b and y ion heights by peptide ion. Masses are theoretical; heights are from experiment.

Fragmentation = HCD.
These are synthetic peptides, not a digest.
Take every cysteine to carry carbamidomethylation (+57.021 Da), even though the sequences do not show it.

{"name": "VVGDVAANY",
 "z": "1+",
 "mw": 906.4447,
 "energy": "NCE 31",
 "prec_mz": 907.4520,
 "msms": [[371.193,1000,"b4"],[199.144,340,"b2"],[296.124,200,"y2"],[470.261,160,"b5"],[541.298,150,"b6"],[612.335,90,"b7"],[256.166,60,"b3"],[367.161,50,"y3"],[438.198,30,"y4"],[726.378,30,"b8"],[182.081,20,"y1"],[537.267,20,"y5"]]}

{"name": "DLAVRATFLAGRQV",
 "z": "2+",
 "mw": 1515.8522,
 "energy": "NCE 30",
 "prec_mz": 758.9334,
 "msms": [[701.420,1000,"y13++"],[636.365,260,"b12++"],[300.155,110,"b3"],[962.542,110,"y9"],[700.394,90,"b13++"],[229.118,80,"b2"],[891.505,60,"y8"],[530.305,50,"y5"],[644.878,50,"y12++"],[790.457,50,"y7"],[987.562,50,"b9"],[1058.599,50,"b10"],[246.145,40,"y2"],[459.267,40,"y4"],[555.325,40,"b5"],[643.389,40,"y6"],[727.410,30,"b7"],[874.478,30,"b8"],[399.224,20,"b4"],[559.825,20,"y10++"],[609.359,20,"y11++"],[1115.621,20,"b11"],[1271.722,20,"b12"]]}

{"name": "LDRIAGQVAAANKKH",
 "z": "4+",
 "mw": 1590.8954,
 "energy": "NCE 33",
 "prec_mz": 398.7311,
 "msms": [[156.077,1000,"y1"],[370.214,610,"y7++"],[385.219,500,"b3"],[334.696,380,"y6++"],[597.347,360,"y5"],[668.384,360,"y6"],[754.421,350,"b7"],[626.362,320,"b6"],[526.310,290,"y4"],[739.421,280,"y7"],[299.177,210,"y5++"],[419.748,190,"y8++"],[498.303,190,"b4"],[569.341,190,"b5"],[284.172,160,"y2"],[412.267,120,"y3"],[263.658,50,"y4++"],[838.489,50,"y8"],[377.714,40,"b7++"],[493.611,40,"y14+++"],[193.113,30,"b3++"],[512.288,30,"y10++"],[229.118,20,"b2"],[249.655,10,"b4++"],[313.685,10,"b6++"],[547.807,10,"y11++"],[654.873,10,"b13++"]]}

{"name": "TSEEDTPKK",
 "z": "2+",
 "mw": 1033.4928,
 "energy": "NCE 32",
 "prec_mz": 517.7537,
 "msms": [[846.420,1000,"y7"],[189.087,560,"b2"],[717.378,540,"y6"],[467.230,460,"y8++"],[372.261,430,"y3"],[933.452,410,"y8"],[473.308,330,"y4"],[588.335,240,"y5"],[147.113,210,"y1"],[423.714,120,"y7++"],[275.208,100,"y2"],[318.130,60,"b3"]]}

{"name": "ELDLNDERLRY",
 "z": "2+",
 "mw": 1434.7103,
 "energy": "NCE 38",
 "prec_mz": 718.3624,
 "msms": [[539.786,1000,"y8++"],[368.709,620,"y5++"],[627.826,480,"b10++"],[182.081,200,"y1"],[358.161,200,"b3"],[653.841,180,"y10++"],[736.410,160,"y5"],[451.266,150,"y3"],[243.134,120,"b2"],[338.182,120,"y2"],[607.367,80,"y4"],[597.299,60,"y9++"],[985.458,60,"b8"],[1098.543,60,"b9"]]}

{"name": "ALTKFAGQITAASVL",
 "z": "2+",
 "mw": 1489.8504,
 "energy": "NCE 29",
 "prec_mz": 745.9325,
 "msms": [[516.298,1000,"b10++"],[817.457,621,"b8"],[930.541,561,"b9"],[231.170,409,"y2"],[551.816,348,"b11++"],[632.377,318,"b6"],[185.128,258,"b2"],[1031.588,242,"b10"],[587.335,227,"b12++"],[1102.625,182,"b11"],[409.232,167,"b8++"],[630.851,167,"b13++"],[1173.663,167,"b12"],[561.340,151,"b5"],[1260.695,151,"b13"],[286.176,106,"b3"],[318.202,91,"y3"],[414.271,91,"b4"],[132.102,76,"y1"],[389.239,76,"y4"],[689.398,76,"b7"],[460.277,30,"y5"],[674.408,30,"y7"],[1077.594,15,"y11"],[1306.737,15,"y13"]]}

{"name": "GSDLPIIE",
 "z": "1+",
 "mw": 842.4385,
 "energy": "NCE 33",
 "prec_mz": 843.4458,
 "msms": [[471.281,1000,"y4"],[261.145,620,"y2"],[470.225,440,"b5"],[260.088,400,"b3"],[583.309,380,"b6"],[373.172,230,"b4"],[696.393,60,"b7"],[374.229,40,"y3"],[148.060,30,"y1"],[584.365,30,"y5"],[145.061,10,"b2"]]}

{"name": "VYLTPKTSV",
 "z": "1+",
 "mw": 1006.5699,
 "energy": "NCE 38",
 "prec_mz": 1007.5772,
 "msms": [[263.139,1000,"b2"],[531.314,390,"y5"],[434.261,190,"y4"],[376.223,120,"b3"],[306.166,60,"y3"],[477.271,60,"b4"],[205.118,50,"y2"],[632.361,40,"y6"],[803.466,20,"b7"],[890.498,10,"b8"]]}

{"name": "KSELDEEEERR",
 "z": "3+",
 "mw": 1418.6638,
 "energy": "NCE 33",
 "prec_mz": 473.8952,
 "msms": [[646.292,1000,"y10++"],[424.199,220,"y6++"],[602.776,190,"y9++"],[538.254,160,"y8++"],[175.119,140,"y1"],[481.712,60,"y7++"],[166.114,50,"y2++"],[230.635,50,"y3++"],[359.678,50,"y5++"],[295.156,40,"y4++"],[331.220,40,"y2"],[573.288,40,"b5"],[589.305,30,"y4"],[216.134,20,"b2"],[345.177,20,"b3"],[460.263,20,"y3"],[702.330,10,"b6"]]}

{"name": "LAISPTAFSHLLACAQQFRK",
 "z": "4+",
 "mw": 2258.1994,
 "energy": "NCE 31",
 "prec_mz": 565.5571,
 "msms": [[625.661,1000,"y16+++"],[185.128,702,"b2"],[654.672,440,"y17+++"],[889.462,428,"y15++"],[838.938,381,"y14++"],[937.988,357,"y16++"],[803.420,286,"y13++"],[729.885,202,"y12++"],[981.504,179,"y17++"],[1008.504,167,"y8"],[593.310,143,"y15+++"],[686.369,143,"y11++"],[937.467,119,"y7"],[1121.588,119,"y9"],[706.399,107,"y5"],[777.437,107,"y6"],[561.298,95,"y9++"],[578.341,95,"y4"],[559.628,83,"y14+++"],[298.213,71,"b3"],[617.840,71,"y10++"],[385.245,60,"b4"],[504.756,60,"y8++"],[389.222,48,"y6++"],[450.282,48,"y3"],[469.237,48,"y7++"],[147.113,36,"y1"],[303.214,36,"y2"],[535.949,36,"y13+++"],[841.440,36,"b16++"],[1234.672,36,"y10"],[457.915,12,"y11+++"],[1025.542,12,"b10"]]}

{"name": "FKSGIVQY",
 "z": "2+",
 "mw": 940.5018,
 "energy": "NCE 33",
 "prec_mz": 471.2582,
 "msms": [[182.081,1000,"y1"],[533.308,550,"b5"],[632.377,360,"b6"],[276.171,280,"b2"],[310.140,170,"y2"],[760.435,120,"b7"],[363.203,60,"b3"],[794.441,50,"y7"],[420.224,40,"b4"],[316.692,20,"b6++"],[409.208,20,"y3"]]}